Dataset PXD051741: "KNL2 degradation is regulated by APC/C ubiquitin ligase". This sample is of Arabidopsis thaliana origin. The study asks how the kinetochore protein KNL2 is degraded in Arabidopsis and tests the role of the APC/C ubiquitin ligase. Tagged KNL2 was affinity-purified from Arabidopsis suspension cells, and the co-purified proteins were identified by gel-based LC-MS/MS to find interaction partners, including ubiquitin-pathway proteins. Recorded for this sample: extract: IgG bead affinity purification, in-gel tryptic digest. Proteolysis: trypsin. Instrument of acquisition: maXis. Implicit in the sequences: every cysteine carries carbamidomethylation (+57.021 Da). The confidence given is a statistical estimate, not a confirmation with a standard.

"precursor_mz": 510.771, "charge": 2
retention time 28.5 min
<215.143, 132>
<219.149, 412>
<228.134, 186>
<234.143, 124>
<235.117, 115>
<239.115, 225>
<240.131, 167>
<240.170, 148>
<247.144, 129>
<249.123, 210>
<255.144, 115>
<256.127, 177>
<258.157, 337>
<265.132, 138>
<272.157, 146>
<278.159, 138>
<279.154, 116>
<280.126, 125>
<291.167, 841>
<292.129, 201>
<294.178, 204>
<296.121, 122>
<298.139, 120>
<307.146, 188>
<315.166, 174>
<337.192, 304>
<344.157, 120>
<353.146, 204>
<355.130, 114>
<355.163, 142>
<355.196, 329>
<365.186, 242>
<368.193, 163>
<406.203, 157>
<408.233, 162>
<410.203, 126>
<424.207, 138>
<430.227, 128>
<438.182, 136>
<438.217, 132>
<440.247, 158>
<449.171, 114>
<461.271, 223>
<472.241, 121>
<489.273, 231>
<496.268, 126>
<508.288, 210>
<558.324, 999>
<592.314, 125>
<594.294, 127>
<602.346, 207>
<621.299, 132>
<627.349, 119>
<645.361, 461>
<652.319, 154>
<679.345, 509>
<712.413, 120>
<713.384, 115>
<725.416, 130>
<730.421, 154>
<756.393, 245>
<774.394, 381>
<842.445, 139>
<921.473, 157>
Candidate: VFESPGISGK, 99%
Modified residues: none
Chemical formula: C46H73N11O15
Theoretical neutral mass: 1019.5288 Da
Explained intensity: 34%
Backbone bonds with an ion: 6 of 9
Observed mass: 1019.527 Da
Assignments: [(291.17, "y3"), (461.27, "y5"), (558.32, "y6"), (645.36, "y7"), (774.39, "y8"), (921.47, "y9"), (247.14, "b2"), (627.35, "y7-H2O"), (756.39, "y8-H2O"), (219.15, "a2"), (315.17, "internal GISG"), (355.20, "internal SPGI")]